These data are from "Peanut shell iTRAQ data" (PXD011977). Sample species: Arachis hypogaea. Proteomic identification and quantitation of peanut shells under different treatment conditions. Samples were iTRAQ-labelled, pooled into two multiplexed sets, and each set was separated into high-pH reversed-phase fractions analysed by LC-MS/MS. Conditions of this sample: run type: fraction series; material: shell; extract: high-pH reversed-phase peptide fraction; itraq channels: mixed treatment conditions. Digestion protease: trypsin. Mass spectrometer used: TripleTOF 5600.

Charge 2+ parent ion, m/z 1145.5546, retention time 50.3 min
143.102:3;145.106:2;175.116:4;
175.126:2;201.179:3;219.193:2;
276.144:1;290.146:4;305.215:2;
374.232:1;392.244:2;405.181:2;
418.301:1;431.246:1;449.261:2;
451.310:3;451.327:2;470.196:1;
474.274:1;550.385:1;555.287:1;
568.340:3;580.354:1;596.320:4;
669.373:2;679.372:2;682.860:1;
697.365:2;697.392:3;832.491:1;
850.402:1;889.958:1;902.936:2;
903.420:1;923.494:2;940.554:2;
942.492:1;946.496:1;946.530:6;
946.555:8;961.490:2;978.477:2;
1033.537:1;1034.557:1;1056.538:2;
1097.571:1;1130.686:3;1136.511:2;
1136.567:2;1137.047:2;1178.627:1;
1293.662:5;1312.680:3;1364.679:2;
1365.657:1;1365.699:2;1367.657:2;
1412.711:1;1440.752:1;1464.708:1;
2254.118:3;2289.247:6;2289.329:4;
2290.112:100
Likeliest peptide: [iTRAQ8plex]-SGFTPEFLEQAFQVDDR, probability 85%
Chemical formula: C96[13C]7H152N25[15N]O33
Calculated mass: 2289.1220 Da
Precursor error: -12.0 ppm
Bond coverage: 8 of 16
Stretches of unproven order: F3-T4, P5-E6, F7-E9, A11-D15
Fragment ions: 175.116 is y1+, 290.146 is y2+, 305.215 is cleaved tag, 392.244 is b1+, 449.261 is b2+, 568.340 is a3+, 679.372 is b4-H2O+, 697.392 is b4+, 850.402 is y7+, 923.494 is b6+, 978.477 is y8+, 1136.567 is precursor-H2O++, 1137.047 is precursor-NH3++, 1312.680 is b9+, 1367.657 is y11+, 1440.752 is b10+